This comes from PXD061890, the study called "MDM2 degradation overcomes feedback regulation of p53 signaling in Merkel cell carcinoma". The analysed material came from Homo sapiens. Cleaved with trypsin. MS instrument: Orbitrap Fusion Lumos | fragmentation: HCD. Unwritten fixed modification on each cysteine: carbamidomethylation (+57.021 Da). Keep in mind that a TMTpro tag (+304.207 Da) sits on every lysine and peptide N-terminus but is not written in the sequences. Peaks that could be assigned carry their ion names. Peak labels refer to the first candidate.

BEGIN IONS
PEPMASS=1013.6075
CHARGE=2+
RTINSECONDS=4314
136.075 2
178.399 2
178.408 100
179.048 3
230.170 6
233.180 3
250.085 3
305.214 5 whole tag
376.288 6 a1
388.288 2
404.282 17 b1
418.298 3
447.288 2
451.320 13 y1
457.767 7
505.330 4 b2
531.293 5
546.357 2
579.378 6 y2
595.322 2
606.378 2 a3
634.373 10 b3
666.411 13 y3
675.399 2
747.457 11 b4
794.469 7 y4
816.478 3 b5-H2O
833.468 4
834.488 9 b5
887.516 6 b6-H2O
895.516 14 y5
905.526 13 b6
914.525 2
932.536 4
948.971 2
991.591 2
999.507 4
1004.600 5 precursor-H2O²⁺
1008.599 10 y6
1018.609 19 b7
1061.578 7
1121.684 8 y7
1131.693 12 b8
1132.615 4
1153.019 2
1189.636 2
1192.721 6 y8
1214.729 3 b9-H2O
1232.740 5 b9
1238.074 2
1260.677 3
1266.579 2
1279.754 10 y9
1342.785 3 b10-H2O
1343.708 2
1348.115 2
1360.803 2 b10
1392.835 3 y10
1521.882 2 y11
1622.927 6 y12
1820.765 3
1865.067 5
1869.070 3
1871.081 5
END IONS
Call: VTELSALLTQSQK (99%)
Elemental formula: C77[13C]14H158N18[15N]4O28; Theoretical neutral mass: 2025.1967 Da; Explained intensity: 53%; Backbone bonds with an ion: 12 of 12; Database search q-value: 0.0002; Organism: Homo sapiens; Neutral mass: 2025.200 Da; Stretches of unproven order: none